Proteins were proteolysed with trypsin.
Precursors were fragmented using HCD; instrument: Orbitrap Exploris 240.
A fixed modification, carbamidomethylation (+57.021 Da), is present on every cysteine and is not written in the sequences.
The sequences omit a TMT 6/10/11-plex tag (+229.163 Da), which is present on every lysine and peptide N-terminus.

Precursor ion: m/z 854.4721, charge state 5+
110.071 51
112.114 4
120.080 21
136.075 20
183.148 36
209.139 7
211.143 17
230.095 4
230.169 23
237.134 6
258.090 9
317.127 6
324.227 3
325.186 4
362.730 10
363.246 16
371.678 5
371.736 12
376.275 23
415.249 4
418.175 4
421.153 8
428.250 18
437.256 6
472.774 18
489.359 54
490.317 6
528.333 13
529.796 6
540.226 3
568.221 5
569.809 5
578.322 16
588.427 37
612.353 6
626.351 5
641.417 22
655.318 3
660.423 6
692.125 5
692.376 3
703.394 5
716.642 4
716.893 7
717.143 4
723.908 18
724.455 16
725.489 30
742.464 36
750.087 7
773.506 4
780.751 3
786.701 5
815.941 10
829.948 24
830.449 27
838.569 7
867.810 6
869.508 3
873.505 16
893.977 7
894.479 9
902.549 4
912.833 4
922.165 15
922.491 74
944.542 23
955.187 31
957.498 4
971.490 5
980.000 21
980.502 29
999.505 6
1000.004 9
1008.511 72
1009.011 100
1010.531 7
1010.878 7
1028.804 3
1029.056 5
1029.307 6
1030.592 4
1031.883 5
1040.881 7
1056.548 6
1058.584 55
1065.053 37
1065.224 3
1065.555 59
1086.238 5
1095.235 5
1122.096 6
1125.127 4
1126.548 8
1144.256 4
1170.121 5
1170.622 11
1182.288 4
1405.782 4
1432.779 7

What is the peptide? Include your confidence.
CQHSVLGDFKPYKPGQAYVPCYFIHVLK (prob. 99%)

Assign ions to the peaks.
489.359 y2, 110.071 imm. H, 588.427 y3, 955.187 b19+++, 725.489 y4, 230.169 whole tag, 376.275 y1, 120.080 imm. F, 136.075 imm. Y, 363.246 y4++, 922.165 b18+++, 815.941 b10++, 1126.548 b8, 421.153 int(PCY), 1040.881 b21+++, 838.569 y5, 750.087 b13+++, 867.810 b17+++, 568.221 int(PCYF), 703.394 y9++, 1095.235 b22+++, 371.678 b4++, 1144.256 b23+++, 1405.782 y9, 655.318 b3

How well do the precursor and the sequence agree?
Computed m/z 854.4723, giving -0.2 ppm error.